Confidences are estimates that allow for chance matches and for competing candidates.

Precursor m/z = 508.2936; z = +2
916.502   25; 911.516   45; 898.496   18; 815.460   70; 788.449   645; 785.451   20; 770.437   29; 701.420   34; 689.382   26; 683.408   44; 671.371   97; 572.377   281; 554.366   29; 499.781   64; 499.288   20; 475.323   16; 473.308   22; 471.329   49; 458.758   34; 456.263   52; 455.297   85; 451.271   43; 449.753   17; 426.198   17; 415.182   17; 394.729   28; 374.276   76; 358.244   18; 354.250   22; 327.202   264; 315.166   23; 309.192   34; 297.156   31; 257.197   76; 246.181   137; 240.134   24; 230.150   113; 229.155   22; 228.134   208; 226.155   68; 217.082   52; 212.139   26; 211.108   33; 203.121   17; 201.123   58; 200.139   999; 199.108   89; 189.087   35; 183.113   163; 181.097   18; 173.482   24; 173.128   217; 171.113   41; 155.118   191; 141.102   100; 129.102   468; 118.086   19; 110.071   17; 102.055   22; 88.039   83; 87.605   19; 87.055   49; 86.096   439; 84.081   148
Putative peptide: NISEPTKKV
Confidence: 0.99
Runners-up: none
Elemental formula: C44H78N12O15; Calculated mass: 1014.5710 Da; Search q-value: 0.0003; Precursor neutral mass: 1014.573 Da; Order not fixed by the main ion series: none
Marked peaks: 84.081 imm K-NH3 | 86.096 imm L/I | 87.055 a1 | 102.055 imm E | 118.086 y1 | 171.113 internal PT-CO | 173.128 internal IS-CO | 181.097 internal PT-H2O | 183.113 internal IS-H2O | 189.087 internal SE-CO | 199.108 internal PT | 200.139 a2 | 201.123 internal IS | 211.108 b2-NH3 | 212.139 internal TK-H2O | 217.082 internal SE | 228.134 b2 | 229.155 y2-NH3 | 230.150 internal TK | 246.181 y2 | 257.197 internal KK | 297.156 b3-H2O | 309.192 internal PTK-H2O | 315.166 b3 | 327.202 internal PTK | 358.244 internal TKK | 374.276 y3 | 394.729 y7^2 | 415.182 internal SEPT | 426.198 b4-H2O | 449.753 b8^2 | 451.271 y8^2 | 455.297 internal PTKK | 475.323 y4 | 499.288 prec-H2O^2 | 499.781 prec-NH3^2 | 554.366 y5-H2O | 572.377 y5 | 683.408 y6-H2O | 701.420 y6 | 770.437 y7-H2O | 788.449 y7 | 898.496 b8

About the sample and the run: The analysed material came from Homo sapiens. The sample: run type: fraction series; strain: SK-N-MC expressing HLA-A*02:01; material: cells; health: Ewing sarcoma; treatment: interferon gamma; dose: 100 IU/mL; time: 24 h; extract: HLA class I peptides (bb7.2 immunoprecipitation); fraction: 9. Data were acquired on peptides that had not been treated with a protease. Run on Orbitrap Fusion, fragmented with HCD.